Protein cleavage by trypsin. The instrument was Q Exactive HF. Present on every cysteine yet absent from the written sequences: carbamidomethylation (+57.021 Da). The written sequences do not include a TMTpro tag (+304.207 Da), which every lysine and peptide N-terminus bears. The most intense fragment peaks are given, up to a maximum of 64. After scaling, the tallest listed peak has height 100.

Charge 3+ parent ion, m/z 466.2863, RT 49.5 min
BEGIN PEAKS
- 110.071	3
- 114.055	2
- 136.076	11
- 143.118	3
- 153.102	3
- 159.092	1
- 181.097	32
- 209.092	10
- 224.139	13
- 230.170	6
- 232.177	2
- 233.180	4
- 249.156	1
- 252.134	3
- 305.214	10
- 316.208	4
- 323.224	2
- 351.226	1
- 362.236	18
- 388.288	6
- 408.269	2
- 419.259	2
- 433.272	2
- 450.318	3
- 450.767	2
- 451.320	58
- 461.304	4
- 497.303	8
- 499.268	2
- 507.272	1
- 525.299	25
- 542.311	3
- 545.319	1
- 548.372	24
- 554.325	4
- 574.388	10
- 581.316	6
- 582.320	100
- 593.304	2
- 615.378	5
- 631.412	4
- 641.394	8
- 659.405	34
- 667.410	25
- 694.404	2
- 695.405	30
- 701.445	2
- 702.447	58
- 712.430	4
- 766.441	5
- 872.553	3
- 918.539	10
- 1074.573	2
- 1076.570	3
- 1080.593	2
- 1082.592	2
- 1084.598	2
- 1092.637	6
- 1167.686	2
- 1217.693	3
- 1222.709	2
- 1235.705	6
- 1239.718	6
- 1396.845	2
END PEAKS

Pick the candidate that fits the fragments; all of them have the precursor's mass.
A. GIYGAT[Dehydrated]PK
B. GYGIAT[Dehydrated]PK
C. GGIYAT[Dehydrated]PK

Answer: B

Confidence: 90%
Fragment matches: 136.08 imm(Y), 153.10 int T[Dehydrated]P-CO, 181.10 int T[Dehydrated]P, 252.13 int AT[Dehydrated]P, 305.21 intact tag, 316.21 y3++, 362.24 b1, 408.27 y5++, 451.32 y1, 497.30 a2, 525.30 b2, 548.37 y2, 554.33 a3, 582.32 b3, 631.41 y3, 667.41 a4, 695.41 b4, 702.45 y4, 766.44 b5, 872.55 y6, 1396.85 p